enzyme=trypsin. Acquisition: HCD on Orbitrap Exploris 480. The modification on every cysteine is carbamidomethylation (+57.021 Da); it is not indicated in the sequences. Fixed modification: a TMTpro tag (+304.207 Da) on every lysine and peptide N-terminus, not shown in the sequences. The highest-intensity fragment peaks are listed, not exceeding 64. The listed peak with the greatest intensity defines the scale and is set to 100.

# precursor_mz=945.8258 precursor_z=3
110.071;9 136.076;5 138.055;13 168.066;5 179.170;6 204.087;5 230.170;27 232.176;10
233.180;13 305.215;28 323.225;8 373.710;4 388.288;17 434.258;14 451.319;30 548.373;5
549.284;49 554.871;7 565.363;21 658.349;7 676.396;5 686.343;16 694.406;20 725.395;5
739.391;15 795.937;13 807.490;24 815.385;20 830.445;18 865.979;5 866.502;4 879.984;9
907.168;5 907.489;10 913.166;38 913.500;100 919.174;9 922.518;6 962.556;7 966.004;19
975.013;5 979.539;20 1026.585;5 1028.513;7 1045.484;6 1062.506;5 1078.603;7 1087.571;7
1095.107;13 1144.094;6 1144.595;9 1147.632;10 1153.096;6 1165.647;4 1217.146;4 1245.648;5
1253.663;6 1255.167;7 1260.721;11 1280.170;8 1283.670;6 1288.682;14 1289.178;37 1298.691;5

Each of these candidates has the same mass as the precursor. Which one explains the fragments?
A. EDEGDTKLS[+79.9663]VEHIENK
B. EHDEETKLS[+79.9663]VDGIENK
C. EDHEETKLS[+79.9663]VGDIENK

Result: C, EDHEETKLS[+79.9663]VGDIENK.

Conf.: 99%
Fragment matches: immonium H 110.071, tag ion 305.215, b1 434.258, y1 451.319, b2 549.284, y2 565.363, a3 658.349, y3-H2O 676.396, b3 686.343, y3 694.406, b7(2+) 739.391, b8(2+) 795.937, y4 807.490, b4 815.385, b9-H3PO4(2+) 830.445, b10-H3PO4(2+) 879.984, p-H3PO4(3+) 913.166, p-H3PO4(3+) isotope 913.500, y5 922.518, b12-H3PO4(2+) 966.004, y6 979.539, y13-H3PO4(2+) 1026.585, b6 1045.484, y7 1078.603, y14-H3PO4(2+) 1095.107, y14(2+) 1144.094, y14(2+) isotope 1144.595, y8-H3PO4 1147.632, y9-H3PO4 1260.721